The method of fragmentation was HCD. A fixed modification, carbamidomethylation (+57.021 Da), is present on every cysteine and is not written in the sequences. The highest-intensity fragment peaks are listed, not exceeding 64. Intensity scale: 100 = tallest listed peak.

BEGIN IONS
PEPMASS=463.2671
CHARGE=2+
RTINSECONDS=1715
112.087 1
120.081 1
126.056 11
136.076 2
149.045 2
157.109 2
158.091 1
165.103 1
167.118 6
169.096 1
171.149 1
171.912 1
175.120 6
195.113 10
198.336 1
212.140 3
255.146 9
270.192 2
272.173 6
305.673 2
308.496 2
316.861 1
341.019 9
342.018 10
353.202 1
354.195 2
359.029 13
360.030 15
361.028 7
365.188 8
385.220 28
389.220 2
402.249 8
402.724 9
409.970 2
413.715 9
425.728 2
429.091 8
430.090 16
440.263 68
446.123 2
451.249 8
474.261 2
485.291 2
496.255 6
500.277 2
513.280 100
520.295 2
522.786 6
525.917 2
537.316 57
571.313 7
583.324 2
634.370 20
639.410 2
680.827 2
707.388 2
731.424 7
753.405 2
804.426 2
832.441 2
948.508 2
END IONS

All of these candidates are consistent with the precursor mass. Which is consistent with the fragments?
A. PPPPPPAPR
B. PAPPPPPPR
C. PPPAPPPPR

The peptide is PPPPPPAPR (A). The matched b and y ions number 9 for A, 3 for B and 5 for C.

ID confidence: very strong
Ions assigned:
* 112.087 = Imm-R-NH3
* 157.109 = y1-H2O
* 158.091 = y1-NH3
* 167.118 = a2
* 175.120 = y1
* 195.113 = b2
* 255.146 = y2-NH3
* 272.173 = y2
* 389.220 = b4
* 440.263 = y4
* 520.295 = y5-NH3
* 537.316 = y5
* 583.324 = b6
* 634.370 = y6
* 731.424 = y7